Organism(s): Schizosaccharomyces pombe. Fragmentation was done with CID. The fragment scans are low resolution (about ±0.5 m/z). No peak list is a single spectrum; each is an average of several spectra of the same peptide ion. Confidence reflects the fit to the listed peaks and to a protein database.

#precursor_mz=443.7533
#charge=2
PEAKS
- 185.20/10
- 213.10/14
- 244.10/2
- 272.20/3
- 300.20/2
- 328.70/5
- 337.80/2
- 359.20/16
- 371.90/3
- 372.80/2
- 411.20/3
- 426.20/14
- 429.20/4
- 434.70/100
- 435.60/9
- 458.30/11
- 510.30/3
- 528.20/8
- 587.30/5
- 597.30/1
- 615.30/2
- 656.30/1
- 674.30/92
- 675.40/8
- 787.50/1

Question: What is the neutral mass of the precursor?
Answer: The calculation (m/z − 1.00728) × 2 returns 885.492 Da.

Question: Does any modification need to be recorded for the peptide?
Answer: No modifications to list.

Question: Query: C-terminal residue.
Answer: The residue is arginine (R).

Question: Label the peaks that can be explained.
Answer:
- y_3 +SPR, 359.20
- y_4 +V, 458.30
- y_6 +SE, 674.30
- b_2 +VL, 213.10
- b_3 +S, 300.20
- b_4 +E, 429.20
- b_5 +V, 528.20
- b_6 +S, 615.30
- y_6-H2O, 656.30
- y_6-H2O^2, 328.70
- b_4-H2O, 411.20
- b_5-H2O, 510.30
- b_6-H2O, 597.30
- a_2, 185.20
- p-H2O^2, 434.70
- y_6 isotope, 675.40

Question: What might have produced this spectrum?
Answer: VLSEVSPR
ID confidence: firm, 99%

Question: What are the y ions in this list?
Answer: y3, y4 and y6.